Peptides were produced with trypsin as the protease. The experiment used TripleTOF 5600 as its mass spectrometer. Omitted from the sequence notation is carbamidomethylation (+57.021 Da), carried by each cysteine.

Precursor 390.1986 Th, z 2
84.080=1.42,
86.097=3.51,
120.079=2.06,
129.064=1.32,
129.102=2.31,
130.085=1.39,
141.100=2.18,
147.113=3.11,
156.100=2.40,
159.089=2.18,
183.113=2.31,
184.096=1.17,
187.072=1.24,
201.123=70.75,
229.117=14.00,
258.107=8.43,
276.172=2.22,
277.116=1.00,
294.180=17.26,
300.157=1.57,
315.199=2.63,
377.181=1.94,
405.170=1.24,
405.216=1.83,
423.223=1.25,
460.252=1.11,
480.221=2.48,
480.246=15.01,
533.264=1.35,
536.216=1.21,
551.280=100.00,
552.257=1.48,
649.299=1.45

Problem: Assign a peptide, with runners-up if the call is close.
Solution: DIAGEFK (very strong, 98%)

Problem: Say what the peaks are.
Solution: {"y1": 147.113, "y2": 294.180, "y3": 423.223, "y4": 480.246, "y5": 551.280, "b2": 229.117, "b3": 300.157, "y1-H2O": 129.102, "y1-NH3": 130.085, "y2-H2O": 276.172, "y3-H2O": 405.216, "y5-H2O": 533.264, "a2": 201.123, "internal AG": 129.064, "internal GE": 187.072, "internal AGE": 258.107, "internal EF": 277.116, "imm(K-NH3)": 84.080, "imm(L/I)": 86.097, "imm(F)": 120.079}

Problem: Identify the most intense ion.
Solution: Ion y5 is the peak at m/z 551.280: the last 5 residues (AGEFK), charge 1+.

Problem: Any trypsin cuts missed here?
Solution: No.

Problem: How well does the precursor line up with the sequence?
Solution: The error is -4.4 ppm, given a calculated m/z of 390.2003.